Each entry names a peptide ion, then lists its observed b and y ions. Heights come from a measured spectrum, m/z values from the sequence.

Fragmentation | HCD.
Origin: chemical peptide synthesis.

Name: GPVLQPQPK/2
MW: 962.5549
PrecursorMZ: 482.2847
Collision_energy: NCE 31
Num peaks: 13
147.113 28 y1+
155.081 92 b2+
244.166 59 y2+
254.150 55 b3+
367.234 11 b4+
372.224 5 y3+
453.774 13 y8++
469.277 100 y4+
495.293 10 b5+
597.336 20 y5+
710.420 75 y6+
720.404 4 b7+
809.488 35 y7+

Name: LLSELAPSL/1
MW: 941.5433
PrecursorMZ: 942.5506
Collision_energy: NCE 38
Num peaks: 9
132.102 4 y1+
219.134 39 y2+
227.175 63 b2+
314.207 29 b3+
316.187 100 y3+
387.224 15 y4+
443.250 40 b4+
556.334 3 b5+
627.371 1 b6+

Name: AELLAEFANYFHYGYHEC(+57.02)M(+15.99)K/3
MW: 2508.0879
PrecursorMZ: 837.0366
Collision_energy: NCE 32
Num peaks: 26
147.113 2 y1+
201.087 100 b2+
294.148 5 y2+
314.171 81 b3+
427.255 12 b4+
454.179 9 y3+
498.292 4 b5+
583.221 8 y4+
620.747 3 y9++
627.335 2 b6+
694.282 3 y10++
720.280 8 y5+
775.813 3 y11++
832.835 8 y12++
868.353 14 y13++
883.344 2 y6+
940.365 13 y7+
941.887 22 y14++
1006.409 18 y15++
1041.927 39 y16++
1098.469 18 y17++
1103.428 11 y8+
1155.011 6 y18++
1240.487 10 y9+
1387.556 5 y10+
1550.619 1 y11+

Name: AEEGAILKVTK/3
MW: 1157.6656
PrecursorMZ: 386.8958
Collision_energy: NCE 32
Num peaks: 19
147.113 37 y1+
201.087 50 b2+
238.166 1 y4++
248.160 62 y2+
294.708 6 y5++
330.130 2 b3+
347.229 53 y3+
351.250 23 y6++
386.768 10 y7++
387.151 4 b4+
415.279 26 y8++
458.188 2 b5+
475.324 61 y4+
479.800 5 y9++
588.408 100 y5+
701.492 33 y6+
772.529 9 y7+
829.551 17 y8+
958.593 1 y9+

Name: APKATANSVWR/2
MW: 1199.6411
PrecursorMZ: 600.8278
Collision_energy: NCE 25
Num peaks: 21
169.097 18 b2+
175.119 6 y1+
297.192 22 b3+
361.198 4 y2+
368.229 25 b4+
460.267 2 y3+
469.277 8 b5+
516.783 100 y9++
540.314 5 b6+
547.299 4 y4+
565.309 77 y10++
654.357 2 b7+
661.342 10 y5+
732.379 15 y6+
741.389 1 b8+
833.426 39 y7+
840.457 2 b9+
904.464 50 y8+
1026.537 2 b10+
1032.558 19 y9+
1129.611 1 y10+

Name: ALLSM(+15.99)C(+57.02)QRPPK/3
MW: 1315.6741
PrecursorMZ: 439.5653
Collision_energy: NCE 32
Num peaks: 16
147.113 16 y1+
171.113 3 y3++
185.128 53 b2+
244.166 21 y2+
298.213 4 b3+
341.218 54 y3+
393.208 15 y6++
466.726 33 y7++
497.319 24 y4+
510.242 100 y8++
566.784 84 y9++
623.326 7 y10++
625.378 28 y5+
785.409 63 y6+
932.444 9 y7+
1019.476 10 y8+

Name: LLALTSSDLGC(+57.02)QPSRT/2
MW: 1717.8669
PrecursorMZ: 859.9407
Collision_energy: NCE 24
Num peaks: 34
227.175 38 b2+
276.167 7 y2+
298.213 90 b3+
363.199 4 y3+
411.297 22 b4+
460.251 100 y4+
512.344 19 b5+
560.756 1 y10++
588.310 23 y5+
599.376 6 b6+
604.272 2 y11++
654.796 9 y12++
686.408 2 b7+
711.338 17 y13++
746.857 17 y14++
748.341 16 y6+
800.412 12 b15++
801.435 20 b8+
803.399 4 y15++
805.362 65 y7+
914.519 11 b9+
918.446 27 y8+
971.541 4 b10+
1033.473 27 y9+
1120.505 37 y10+
1131.571 4 b11+
1207.537 65 y11+
1259.630 14 b12+
1308.585 73 y12+
1356.683 1 b13+
1421.669 14 y13+
1443.715 1 b14+
1492.706 18 y14+
1605.790 1 y15+

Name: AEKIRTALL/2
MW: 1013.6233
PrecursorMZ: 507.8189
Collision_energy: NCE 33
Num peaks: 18
132.102 32 y1+
201.087 33 b2+
245.186 21 y2+
329.182 4 b3+
350.211 7 b6++
385.730 21 b7++
407.779 44 y7++
442.266 30 b4+
442.272 30 b8++
472.300 11 y8++
573.372 42 y5+
598.367 8 b5+
686.456 92 y6+
699.415 12 b6+
770.452 53 b7+
814.551 100 y7+
883.536 34 b8+
943.594 7 y8+

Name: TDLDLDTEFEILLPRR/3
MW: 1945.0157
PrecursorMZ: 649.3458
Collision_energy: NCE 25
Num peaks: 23
175.119 1 y1+
214.640 1 y3++
217.082 63 b2+
271.182 1 y4++
327.724 1 y5++
330.166 17 b3+
384.266 1 y6++
428.273 1 y3+
445.193 21 b4+
448.787 1 y7++
522.322 3 y8++
541.357 1 y4+
558.277 7 b5+
586.843 4 y9++
637.367 24 y10++
654.441 1 y5+
673.304 2 b6+
694.880 67 y11++
751.422 62 y12++
774.352 1 b7+
808.936 100 y13++
865.478 98 y14++
922.991 13 y15++

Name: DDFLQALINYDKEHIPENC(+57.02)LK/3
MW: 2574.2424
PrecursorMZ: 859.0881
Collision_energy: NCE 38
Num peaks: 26
147.113 7 y1+
231.061 32 b2+
260.197 5 y2+
378.130 52 b3+
380.687 1 y6++
420.228 12 y3+
491.214 8 b4+
534.270 14 y4+
619.272 1 b5+
634.327 3 y10++
663.313 6 y5+
690.309 6 b6+
760.366 100 y6+
773.372 3 y12++
803.393 1 b7+
830.393 6 y13++
873.450 14 y7+
886.935 4 y14++
943.477 4 y15++
978.996 4 y16++
1010.509 7 y8+
1139.551 4 y9+
1267.646 4 y10+
1382.673 3 y11+
1545.737 3 y12+
1659.780 3 y13+

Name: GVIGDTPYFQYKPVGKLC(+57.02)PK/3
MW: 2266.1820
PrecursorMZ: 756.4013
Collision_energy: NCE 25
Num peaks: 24
157.097 9 b2+
244.166 2 y2+
270.181 10 b3+
327.203 5 b4+
404.196 1 y3+
442.230 2 b5+
449.763 2 y8++
513.810 1 y9++
517.280 1 y4+
543.277 6 b6+
595.342 1 y10++
659.371 2 y11++
702.397 3 y6+
732.905 3 y12++
814.437 1 y13++
862.963 51 y14++
898.518 8 y8+
913.487 21 y15++
950.462 1 b9+
971.001 22 y16++
999.511 100 y17++
1026.613 1 y9+
1056.053 30 y18++
1189.676 1 y10+

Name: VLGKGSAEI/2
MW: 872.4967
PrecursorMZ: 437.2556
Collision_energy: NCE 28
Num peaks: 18
132.102 58 y1+
213.160 27 b2+
261.145 2 y2+
270.181 1 b3+
331.179 1 y7++
332.182 1 y3+
371.708 1 b8++
387.721 1 y8++
398.276 1 b4+
419.214 1 y4+
455.298 2 b5+
476.235 3 y5+
542.330 3 b6+
604.330 6 y6+
613.367 13 b7+
661.352 100 y7+
742.409 20 b8+
774.436 36 y8+

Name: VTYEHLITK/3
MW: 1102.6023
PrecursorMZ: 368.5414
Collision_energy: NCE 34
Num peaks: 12
147.113 67 y1+
201.123 14 b2+
248.160 100 y2+
306.197 29 y5++
361.245 50 y3+
370.719 6 y6++
452.250 16 y7++
474.329 44 y4+
502.774 6 y8++
611.388 55 y5+
740.430 54 y6+
903.493 9 y7+

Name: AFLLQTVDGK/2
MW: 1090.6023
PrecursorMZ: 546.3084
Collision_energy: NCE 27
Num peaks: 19
147.113 1 y1+
204.134 15 y2+
219.113 98 b2+
319.161 15 y3+
324.172 3 y6++
332.197 66 b3+
380.714 5 y7++
418.230 9 y4+
437.256 18 y8++
445.281 8 b4+
510.790 8 y9++
519.277 34 y5+
573.340 2 b5+
647.336 71 y6+
674.387 1 b6+
760.420 100 y7+
873.504 89 y8+
888.483 1 b8+
1020.572 2 y9+